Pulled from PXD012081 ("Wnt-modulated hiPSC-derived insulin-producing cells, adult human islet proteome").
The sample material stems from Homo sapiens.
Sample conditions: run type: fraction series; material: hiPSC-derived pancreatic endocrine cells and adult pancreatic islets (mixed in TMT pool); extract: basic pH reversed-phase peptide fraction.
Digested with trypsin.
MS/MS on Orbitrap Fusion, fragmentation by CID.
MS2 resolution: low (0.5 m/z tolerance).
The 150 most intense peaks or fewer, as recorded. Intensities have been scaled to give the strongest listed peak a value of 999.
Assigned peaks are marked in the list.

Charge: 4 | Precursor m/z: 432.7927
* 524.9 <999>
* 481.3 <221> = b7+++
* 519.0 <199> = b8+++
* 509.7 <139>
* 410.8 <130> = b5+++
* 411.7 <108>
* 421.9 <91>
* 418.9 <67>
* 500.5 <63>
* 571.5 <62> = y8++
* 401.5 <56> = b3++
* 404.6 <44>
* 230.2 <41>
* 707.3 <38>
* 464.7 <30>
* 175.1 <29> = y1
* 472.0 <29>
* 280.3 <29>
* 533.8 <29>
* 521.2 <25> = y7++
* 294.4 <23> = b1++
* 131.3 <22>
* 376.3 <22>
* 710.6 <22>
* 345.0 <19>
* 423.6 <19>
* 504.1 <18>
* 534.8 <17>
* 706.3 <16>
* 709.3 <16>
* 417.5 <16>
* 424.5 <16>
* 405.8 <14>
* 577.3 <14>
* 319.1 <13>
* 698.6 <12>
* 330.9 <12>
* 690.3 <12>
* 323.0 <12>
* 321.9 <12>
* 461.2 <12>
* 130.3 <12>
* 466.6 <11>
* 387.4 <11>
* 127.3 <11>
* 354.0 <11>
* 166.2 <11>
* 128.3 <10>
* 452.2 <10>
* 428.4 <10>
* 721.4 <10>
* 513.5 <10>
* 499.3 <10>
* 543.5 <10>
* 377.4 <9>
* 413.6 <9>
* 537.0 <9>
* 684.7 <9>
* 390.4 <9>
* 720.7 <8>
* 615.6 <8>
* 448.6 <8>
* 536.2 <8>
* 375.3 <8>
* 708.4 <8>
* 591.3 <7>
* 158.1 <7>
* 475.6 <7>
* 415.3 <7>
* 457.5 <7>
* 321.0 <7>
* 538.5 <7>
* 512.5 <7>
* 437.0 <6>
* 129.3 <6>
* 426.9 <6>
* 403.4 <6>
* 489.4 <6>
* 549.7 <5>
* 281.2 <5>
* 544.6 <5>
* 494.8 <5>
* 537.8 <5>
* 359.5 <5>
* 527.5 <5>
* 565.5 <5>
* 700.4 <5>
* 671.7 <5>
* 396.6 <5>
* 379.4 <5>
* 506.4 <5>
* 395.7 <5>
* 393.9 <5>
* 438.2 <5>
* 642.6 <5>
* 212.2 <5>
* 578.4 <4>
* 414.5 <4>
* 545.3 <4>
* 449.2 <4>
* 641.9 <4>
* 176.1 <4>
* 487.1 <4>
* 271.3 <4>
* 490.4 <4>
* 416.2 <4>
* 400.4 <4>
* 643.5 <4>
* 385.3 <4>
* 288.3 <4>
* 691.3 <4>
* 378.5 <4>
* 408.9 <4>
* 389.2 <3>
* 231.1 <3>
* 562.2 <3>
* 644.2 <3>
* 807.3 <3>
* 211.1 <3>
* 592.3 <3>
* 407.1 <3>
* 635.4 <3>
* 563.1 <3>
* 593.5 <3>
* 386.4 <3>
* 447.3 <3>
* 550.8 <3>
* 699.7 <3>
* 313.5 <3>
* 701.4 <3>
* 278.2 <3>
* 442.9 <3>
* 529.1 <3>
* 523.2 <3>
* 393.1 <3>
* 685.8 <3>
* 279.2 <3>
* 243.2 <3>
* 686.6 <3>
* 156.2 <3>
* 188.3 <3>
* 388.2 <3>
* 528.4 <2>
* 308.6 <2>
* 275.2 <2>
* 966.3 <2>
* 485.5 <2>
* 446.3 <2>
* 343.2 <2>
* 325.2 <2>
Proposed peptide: (tmt)-K(tmt)TLAK(tmt)PNIR
Chance of being right: 0.95
Modifications: a TMT 6/10/11-plex tag on the N-terminus, a TMT 6/10/11-plex tag on K1 and a TMT 6/10/11-plex tag on K5 | Molecular formula: C70[13C]12H145N18[15N]3O18 | Monoisotopic mass: 1727.1390 Da | Precursor mass error: +1.6 ppm | Cleavages seen: 6 of 8 | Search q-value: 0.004 | From protein: Trifunctional enzyme subunit beta, mitochondrial (HADHB, P55084) | Measured neutral mass: 1727.142 Da | Residues the ladder does not order: A4-K5, P6-N7